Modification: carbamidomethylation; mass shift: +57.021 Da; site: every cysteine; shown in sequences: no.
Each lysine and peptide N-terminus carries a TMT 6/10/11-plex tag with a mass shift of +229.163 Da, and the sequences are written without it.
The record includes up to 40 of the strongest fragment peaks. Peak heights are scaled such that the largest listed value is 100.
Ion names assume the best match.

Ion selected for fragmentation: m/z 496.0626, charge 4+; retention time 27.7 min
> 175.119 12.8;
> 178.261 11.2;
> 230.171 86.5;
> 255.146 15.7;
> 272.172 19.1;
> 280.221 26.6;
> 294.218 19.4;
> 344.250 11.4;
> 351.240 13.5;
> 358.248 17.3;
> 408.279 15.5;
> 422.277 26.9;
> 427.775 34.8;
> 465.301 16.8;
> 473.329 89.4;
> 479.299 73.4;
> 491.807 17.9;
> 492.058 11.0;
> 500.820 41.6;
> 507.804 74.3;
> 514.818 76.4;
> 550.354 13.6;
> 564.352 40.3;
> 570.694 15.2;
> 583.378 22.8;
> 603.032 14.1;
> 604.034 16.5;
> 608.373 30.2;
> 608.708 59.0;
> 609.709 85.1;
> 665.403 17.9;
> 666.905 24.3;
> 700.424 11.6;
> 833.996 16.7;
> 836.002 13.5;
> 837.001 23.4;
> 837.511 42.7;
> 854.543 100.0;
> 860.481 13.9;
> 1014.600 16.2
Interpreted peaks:
y1 +R	175.12
y2 +P	272.17
y5 +PQK	854.54
y5^2+	427.78
b1^2+ +K	294.22
b2^2+ +Q	358.25
b3^2+ +Q	422.28
b4^2+ +N	479.30
b5^2+ +A	514.82
b6^2+ +V	564.35
b9^3+ +PQK	570.69
y2-17	255.15
y5-17	837.51
p-17^4+	491.81
internal PQK	583.38
intact tag	230.17
p-17^4+ isotope	492.06
Top hit: KQQNAVPQKPR
Match confidence: very high, 99%
Chemical formula: C79[13C]12H156N23[15N]3O22; Share of listed intensity explained: 49%; Bond coverage: 8 of 10; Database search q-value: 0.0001; Precursor neutral mass: 1980.221 Da

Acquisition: Organism of origin: Cricetulus griseus. Recorded for this sample: tmt channels: CHO-K1-IgG cells, CHL-YN-IgG cells, lung tissue (triplicates); fraction: 24. Protease for the digest: trypsin. Measured on Orbitrap Fusion Lumos (HCD).